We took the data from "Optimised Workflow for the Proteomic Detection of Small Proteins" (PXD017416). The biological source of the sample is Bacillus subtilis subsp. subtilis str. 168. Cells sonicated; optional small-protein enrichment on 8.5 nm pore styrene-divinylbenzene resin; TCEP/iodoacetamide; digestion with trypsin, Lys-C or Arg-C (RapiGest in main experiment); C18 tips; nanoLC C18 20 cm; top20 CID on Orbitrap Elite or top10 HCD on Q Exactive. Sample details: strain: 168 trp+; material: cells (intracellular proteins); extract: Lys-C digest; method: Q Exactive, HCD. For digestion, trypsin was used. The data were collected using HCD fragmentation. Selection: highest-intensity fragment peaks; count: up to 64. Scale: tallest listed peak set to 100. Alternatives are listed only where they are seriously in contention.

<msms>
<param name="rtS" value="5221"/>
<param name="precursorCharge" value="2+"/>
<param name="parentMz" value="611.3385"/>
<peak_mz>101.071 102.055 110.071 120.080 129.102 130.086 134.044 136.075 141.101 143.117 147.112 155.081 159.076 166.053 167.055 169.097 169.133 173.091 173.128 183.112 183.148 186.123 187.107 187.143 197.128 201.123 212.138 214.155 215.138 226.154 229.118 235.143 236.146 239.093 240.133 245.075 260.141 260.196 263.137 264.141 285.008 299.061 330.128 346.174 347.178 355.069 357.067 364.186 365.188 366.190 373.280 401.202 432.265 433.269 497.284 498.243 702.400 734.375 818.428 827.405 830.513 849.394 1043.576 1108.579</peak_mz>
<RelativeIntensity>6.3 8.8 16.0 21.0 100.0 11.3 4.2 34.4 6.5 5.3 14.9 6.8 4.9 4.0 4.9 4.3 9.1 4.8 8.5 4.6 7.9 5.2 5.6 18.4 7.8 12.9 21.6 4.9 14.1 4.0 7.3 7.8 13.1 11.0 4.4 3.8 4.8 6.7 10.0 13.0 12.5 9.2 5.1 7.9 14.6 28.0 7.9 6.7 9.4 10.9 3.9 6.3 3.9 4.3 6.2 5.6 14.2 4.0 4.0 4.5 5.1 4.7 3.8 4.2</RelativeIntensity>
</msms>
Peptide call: IDYKDVDLLK
How sure: confident
Chemical formula: C56H92N12O18; Theoretical neutral mass: 1220.6653 Da; Precursor mass error: -2.3 ppm; Explained intensity: 36%; Bonds covered: 7 of 9; Protein's organism: Bacillus subtilis; Neutral mass: 1220.662 Da; Specificity: one end was not made by the enzyme
Interpreted peaks: y1 (147.112), y2 (260.196), y3 (373.280), y6 (702.400), y8^2 (497.284), y9 (1108.579), b2 (229.118), b6 (734.375), b7 (849.394), y1-H2O (129.102), y1-NH3 (130.086), a2 (201.123), a3 (364.186), internal DVD (330.128), immonium Y (136.075)